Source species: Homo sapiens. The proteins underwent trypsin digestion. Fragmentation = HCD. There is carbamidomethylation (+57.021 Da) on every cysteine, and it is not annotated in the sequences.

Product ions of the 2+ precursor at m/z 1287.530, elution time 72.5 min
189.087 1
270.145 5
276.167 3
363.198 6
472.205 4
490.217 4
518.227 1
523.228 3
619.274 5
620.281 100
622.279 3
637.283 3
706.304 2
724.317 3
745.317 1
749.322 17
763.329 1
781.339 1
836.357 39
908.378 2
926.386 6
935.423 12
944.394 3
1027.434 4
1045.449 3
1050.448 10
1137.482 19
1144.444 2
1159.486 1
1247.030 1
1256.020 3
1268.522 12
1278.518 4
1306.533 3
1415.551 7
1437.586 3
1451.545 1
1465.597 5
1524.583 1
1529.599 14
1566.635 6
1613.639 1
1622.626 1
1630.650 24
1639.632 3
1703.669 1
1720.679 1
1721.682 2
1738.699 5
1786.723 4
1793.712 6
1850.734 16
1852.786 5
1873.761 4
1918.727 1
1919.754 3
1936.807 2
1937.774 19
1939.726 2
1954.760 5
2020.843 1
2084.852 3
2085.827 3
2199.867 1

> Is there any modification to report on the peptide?
Yes, modified as follows: oxidation on M12.

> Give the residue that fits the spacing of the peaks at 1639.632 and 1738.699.
A gap of 99.067 fits valine (V), residue mass 99.068.

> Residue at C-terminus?
Arginine, R.

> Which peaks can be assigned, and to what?
276.167 y2
363.198 y3
523.228 y4
620.281 y5
749.322 y6
836.357 y7
935.423 y8
1050.448 y9
1137.482 y10
1268.522 y11
1415.551 y12
1529.599 y13
1630.650 y14
1793.712 y15
1850.734 y16
1937.774 y17
2084.852 y18
2199.867 y19
189.087 b2
490.217 b5
637.283 b6
724.317 b7
781.339 b8
944.394 b9
1045.449 b10
1159.486 b11
1306.533 b12
1437.586 b13
1524.583 b14
1639.632 b15
1738.699 b16
1954.760 b18
1465.597 y13-CH4SO
1613.639 y14-NH3
1873.761 y17-CH4SO
1919.754 y17-H2O
2020.843 y18-CH4SO
270.145 b3-H2O
472.205 b5-H2O
619.274 b6-H2O
706.304 b7-H2O
763.329 b8-H2O
926.386 b9-H2O
1027.434 b10-H2O
1720.679 b16-H2O
1721.682 b16-NH3
1278.518 p-H2O²⁺

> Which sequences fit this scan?
  TSVSDFSGYTNM[Oxidation]MSDVSEPCSTR - 98%

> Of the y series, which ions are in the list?
y2, y3, y4, y5, y6, y7, y8, y9, y10, y11, y12, y13, y14, y15, y16, y17, y18 and y19.

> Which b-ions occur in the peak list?
b2, b5, b6, b7, b8, b9, b10, b11, b12, b13, b14, b15, b16 and b18.

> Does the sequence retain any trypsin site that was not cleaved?
Zero missed sites.

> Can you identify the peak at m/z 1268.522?
Assignment for m/z 1268.522: y11, i.e. the last 11 residues (MSDVSEPCSTR), charge 1+.